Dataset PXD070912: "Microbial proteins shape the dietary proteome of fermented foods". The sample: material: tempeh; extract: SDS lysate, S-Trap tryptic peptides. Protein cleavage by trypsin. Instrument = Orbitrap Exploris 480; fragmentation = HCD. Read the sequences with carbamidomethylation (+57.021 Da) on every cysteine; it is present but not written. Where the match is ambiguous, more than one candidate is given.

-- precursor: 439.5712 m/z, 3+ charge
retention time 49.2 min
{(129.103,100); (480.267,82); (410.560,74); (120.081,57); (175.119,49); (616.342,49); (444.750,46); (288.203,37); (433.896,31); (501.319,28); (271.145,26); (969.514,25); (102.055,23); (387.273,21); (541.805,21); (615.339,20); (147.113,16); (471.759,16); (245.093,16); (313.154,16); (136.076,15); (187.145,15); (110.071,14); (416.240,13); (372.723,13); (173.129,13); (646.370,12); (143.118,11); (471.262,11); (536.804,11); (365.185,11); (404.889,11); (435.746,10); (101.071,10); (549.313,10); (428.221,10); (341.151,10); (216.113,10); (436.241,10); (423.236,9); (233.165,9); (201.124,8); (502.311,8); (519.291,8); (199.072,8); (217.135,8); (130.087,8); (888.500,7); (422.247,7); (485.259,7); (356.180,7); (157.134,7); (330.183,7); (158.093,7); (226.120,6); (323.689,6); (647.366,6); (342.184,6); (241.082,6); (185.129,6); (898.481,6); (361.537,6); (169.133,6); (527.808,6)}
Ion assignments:
- y9^2, 480.267
- immonium F, 120.081
- y1, 175.119
- y5, 616.342
- y8^2, 444.750
- y2, 288.203
- parent-NH3^3, 433.896
- y4, 501.319
- y3, 387.273
- y9-NH3^2, 471.759
- b2, 245.093
- y7^2, 416.240
- y6^2, 372.723
- y9-H2O^2, 471.262
- y10^2, 536.804
- y8-H2O^2, 435.746
- b3-NH3, 341.151
- y8-NH3^2, 436.241
- y8, 888.500
- int. LA-CO, 157.134
- a3, 330.183
- y1-NH3, 158.093
- b7-H2O^2, 342.184
- int. LA, 185.129
- y10-H2O^2, 527.808
Best match: N(-nh3)FLAGSKDNVIR
Match confidence: 75%